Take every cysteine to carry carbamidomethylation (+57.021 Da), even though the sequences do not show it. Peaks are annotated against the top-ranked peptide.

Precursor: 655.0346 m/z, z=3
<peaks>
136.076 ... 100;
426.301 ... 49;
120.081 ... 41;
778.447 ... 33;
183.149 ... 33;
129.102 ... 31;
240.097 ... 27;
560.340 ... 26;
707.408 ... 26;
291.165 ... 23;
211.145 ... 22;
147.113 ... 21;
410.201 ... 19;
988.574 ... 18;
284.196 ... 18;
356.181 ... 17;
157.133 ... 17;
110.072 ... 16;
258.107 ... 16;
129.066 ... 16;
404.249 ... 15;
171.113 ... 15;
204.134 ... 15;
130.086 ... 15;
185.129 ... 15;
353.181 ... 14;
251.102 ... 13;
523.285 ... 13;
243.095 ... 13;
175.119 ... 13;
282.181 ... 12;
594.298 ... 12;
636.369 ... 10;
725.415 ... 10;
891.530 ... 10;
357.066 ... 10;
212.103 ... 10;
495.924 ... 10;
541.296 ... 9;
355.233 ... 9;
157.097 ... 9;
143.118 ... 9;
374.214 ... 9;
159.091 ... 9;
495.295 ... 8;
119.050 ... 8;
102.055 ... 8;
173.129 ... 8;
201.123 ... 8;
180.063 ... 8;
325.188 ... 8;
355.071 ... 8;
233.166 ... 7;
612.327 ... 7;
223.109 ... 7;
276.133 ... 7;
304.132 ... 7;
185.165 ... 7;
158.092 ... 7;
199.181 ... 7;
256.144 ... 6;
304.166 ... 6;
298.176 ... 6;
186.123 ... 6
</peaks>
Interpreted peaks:
147.113 y1
204.134 y2
291.165 y3
404.249 y4
560.340 y6
707.408 y7
778.447 y8
891.530 y9
988.574 y10
258.107 b2
541.296 b5
725.415 b7
129.102 y1-H2O
130.086 y1-NH3
186.123 y2-H2O
240.097 b2-H2O
353.181 b3-H2O
410.201 b4-H2O
523.285 b5-H2O
636.369 b6-H2O
102.055 a1
143.118 int(IG-CO)
157.097 int(GV)
157.133 int(LA-CO)
171.113 int(IG)
173.129 int(LS-CO)
183.149 int(PL-CO)
185.129 int(LA)
201.123 int(LS)
211.145 int(PL)
223.109 int(YS-CO)
251.102 int(YS)
276.133 int(AFG)
282.181 int(PLA)
284.196 int(IGL)
298.176 int(SPL)
304.166 int(FGV)
355.233 int(GLLA)
120.081 Imm-F
136.076 Imm-Y
ID: EQIGLLAYSPLAFGVLSGK
Estimated confidence: near certain
Other candidates: none in contention
Modified residues: none
Molecular formula: C92H147N21O26
Precursor mass error: -0.3 ppm
Explained intensity: 73%
Backbone bonds with an ion: 12 of 18
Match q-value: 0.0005
Observed mass: 1962.082 Da

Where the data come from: Enzymatic digestion was performed using trypsin. Acquired on Q Exactive with HCD.